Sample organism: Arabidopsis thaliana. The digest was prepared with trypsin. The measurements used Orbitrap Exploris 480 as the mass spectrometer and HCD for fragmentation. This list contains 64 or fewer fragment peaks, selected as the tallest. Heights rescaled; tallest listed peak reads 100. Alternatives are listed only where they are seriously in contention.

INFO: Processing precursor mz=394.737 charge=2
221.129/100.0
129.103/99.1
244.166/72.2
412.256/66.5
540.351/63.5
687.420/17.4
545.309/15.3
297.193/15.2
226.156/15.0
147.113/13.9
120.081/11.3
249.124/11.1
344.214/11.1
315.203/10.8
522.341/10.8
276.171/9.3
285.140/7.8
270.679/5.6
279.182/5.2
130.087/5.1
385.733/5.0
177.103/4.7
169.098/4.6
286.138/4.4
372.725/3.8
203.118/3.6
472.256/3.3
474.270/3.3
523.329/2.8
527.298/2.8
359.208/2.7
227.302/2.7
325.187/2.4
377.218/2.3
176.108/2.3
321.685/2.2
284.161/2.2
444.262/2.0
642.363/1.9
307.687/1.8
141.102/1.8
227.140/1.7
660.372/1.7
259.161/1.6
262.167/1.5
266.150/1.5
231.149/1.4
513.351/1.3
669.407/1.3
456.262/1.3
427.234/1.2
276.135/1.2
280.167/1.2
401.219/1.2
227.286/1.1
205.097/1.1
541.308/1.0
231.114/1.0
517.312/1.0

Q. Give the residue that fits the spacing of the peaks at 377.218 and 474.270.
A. Measured gap 97.052 versus residue mass 97.053: a match to proline (P).

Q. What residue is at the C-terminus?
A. Lysine (K).

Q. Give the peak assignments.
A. {"imm(F)": 120.081, "y(1)-H2O": 129.103, "y(1)-NH3": 130.087, "internal PA-CO": 141.102, "y(1)": 147.113, "internal PA": 169.098, "a(2)": 221.129, "y(2)-H2O": 226.156, "y(2)-NH3": 227.140, "b(2)-H2O": 231.114, "y(2)": 244.166, "b(2)": 249.124, "y(5)-NH3^2+": 262.167, "internal PAP": 266.150, "y(5)^2+": 270.679, "internal FK": 276.171, "y(3)-H2O": 297.193, "y(3)": 315.203, "b(6)^2+": 321.685, "y(6)^2+": 344.214, "b(3)-H2O": 359.208, "b(3)": 377.218, "prec-H2O^2+": 385.733, "y(4)": 412.256, "internal FKPA": 444.262, "b(4)-H2O": 456.262, "b(4)": 474.270, "a(5)": 517.312, "y(5)-NH3": 523.329, "b(5)-H2O": 527.298, "y(5)": 540.351, "b(5)": 545.309, "b(6)": 642.363, "y(6)": 687.420}

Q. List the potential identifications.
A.
* TFKPAPK: firm

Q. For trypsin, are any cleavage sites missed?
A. Count: 0.

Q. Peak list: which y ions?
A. y1, y2, y3, y4, y5 and y6.

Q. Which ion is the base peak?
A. m/z 221.129 is assigned as a(2), that is, the first 2 residues (TF), charge 1+, minus CO.

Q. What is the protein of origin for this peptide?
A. Protein SWOLLEN 1 (SWO1, F4JP43), residues 1889 to 1895; number of other genes with the same peptide: 4.